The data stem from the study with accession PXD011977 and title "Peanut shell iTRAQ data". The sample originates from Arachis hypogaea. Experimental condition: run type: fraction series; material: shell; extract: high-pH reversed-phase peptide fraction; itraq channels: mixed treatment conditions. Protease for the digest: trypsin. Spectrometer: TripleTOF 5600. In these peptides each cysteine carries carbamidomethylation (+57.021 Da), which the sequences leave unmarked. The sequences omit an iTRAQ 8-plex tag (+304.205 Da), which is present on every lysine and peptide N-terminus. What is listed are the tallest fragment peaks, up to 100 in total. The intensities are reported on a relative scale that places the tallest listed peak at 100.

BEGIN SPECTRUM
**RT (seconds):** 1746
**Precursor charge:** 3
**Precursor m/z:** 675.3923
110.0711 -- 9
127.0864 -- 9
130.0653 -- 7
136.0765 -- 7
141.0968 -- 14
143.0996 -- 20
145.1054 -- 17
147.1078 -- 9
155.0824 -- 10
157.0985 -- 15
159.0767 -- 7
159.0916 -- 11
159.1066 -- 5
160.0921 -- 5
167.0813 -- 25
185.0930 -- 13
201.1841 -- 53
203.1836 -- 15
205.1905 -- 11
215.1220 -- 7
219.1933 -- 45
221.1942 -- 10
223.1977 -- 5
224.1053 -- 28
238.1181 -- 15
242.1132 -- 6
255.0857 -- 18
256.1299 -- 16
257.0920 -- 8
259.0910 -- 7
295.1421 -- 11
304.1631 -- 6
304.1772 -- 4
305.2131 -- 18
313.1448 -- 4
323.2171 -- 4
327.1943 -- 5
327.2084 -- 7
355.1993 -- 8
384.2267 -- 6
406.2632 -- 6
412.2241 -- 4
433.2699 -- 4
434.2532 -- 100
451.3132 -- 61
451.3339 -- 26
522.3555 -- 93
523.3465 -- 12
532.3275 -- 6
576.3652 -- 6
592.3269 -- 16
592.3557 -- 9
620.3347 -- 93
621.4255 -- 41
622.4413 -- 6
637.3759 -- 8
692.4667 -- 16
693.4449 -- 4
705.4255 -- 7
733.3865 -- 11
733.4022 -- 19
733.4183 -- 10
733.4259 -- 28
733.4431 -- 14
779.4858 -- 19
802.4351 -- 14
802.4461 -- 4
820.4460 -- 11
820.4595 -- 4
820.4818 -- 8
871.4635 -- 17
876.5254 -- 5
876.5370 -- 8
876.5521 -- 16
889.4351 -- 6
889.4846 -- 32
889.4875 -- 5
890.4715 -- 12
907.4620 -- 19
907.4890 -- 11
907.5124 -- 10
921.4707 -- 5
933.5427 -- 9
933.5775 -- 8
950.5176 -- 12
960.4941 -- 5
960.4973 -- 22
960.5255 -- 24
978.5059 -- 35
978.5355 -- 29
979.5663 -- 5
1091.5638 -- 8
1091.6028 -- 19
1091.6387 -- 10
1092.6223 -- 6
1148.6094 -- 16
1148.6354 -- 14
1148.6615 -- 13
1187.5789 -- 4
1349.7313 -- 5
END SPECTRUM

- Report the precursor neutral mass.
  Result 2023.155 Da; calc: (m/z − 1.00728) × 3.

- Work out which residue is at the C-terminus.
  K, lysine.

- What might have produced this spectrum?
  EWISSALGPSAVAK
Assignment confidence: 99%
Also possible: none

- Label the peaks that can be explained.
  451.3132 → y1
522.3555 → y2
621.4255 → y3
692.4667 → y4
779.4858 → y5
876.5521 → y6
933.5775 → y7
434.2532 → b1
620.3347 → b2
733.4183 → b3
820.4460 → b4
907.4890 → b5
978.5059 → b6
1091.6028 → b7
1148.6354 → b8
637.3759 → y11-H2O(2+)
802.4351 → b4-H2O
889.4846 → b5-H2O
960.4973 → b6-H2O
406.2632 → a1
705.4255 → a3
127.0864 → int. GP-CO
155.0824 → int. GP
157.0985 → int. PS-CO
159.0767 → int. SA
167.0813 → int. PS-H2O
185.0930 → int. PS
224.1053 → int. GPS-H2O
238.1181 → int. PSA-H2O
242.1132 → int. GPS
256.1299 → int. PSA
355.1993 → int. LGPS
159.0916 → imm. W
305.2131 → tag ion

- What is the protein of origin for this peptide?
  Glucose-6-phosphate isomerase (Ahy_B10g105390, A0A444X813), residues 229 to 242; number of other genes with the same peptide: 1.